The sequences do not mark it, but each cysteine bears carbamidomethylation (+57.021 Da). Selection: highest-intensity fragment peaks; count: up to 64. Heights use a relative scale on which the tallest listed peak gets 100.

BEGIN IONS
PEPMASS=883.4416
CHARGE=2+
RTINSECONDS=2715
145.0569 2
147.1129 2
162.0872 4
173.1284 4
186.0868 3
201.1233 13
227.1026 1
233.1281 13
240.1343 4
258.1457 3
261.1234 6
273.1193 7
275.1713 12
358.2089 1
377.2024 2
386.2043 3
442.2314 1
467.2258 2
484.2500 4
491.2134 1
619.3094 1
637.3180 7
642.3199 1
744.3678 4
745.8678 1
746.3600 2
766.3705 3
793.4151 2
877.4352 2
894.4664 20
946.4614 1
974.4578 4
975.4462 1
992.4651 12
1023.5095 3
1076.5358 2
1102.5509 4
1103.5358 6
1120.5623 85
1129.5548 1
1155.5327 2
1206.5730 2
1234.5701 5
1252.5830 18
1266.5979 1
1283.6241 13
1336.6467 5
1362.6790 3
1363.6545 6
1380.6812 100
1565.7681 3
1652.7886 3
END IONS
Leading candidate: ISGQPYPETRPYTEK
How sure: 99%
Formula: C79H120N20O26
Share of listed intensity explained: 81%
Protein: Uncharacterized protein (g.35927, A0A1B6EI96)
Residues: 141-155
Order not shown by the fragments: P11-Y12
Ions assigned: 147.1129 (y1); 377.2024 (y3); 637.3180 (y5); 793.4151 (y6); 894.4664 (y7); 1023.5095 (y8); 1120.5623 (y9); 1283.6241 (y10); 642.3199 (y10²⁺); 1380.6812 (y11); 1565.7681 (y13); 1652.7886 (y14); 201.1233 (b2); 258.1457 (b3); 386.2043 (b4); 1129.5548 (b10); 745.8678 (b13²⁺); 619.3094 (y5-H2O); 877.4352 (y7-NH3); 1102.5509 (y9-H2O); 1103.5358 (y9-NH3); 1266.5979 (y10-NH3); 1362.6790 (y11-H2O); 1363.6545 (y11-NH3); 746.3600 (y12-NH3²⁺); 240.1343 (b3-H2O); 173.1284 (a2); 358.2089 (a4); 186.0868 (internal GQ); 227.1026 (internal PE); 233.1281 (internal PY-CO); 261.1234 (internal PY); 273.1193 (internal SGQ); 484.2500 (internal PETR); 491.2134 (internal YPET); 744.3678 (internal PYPETR)

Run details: Conditions of this sample: organism: Cuerna striata; material: spermatostyles (pooled from several males); extract: SDS-PAGE gel slice, in-gel tryptic digest; fraction: gel slice 2. The peptides come from proteins digested with trypsin. The instrument in this experiment was Orbitrap Fusion Lumos.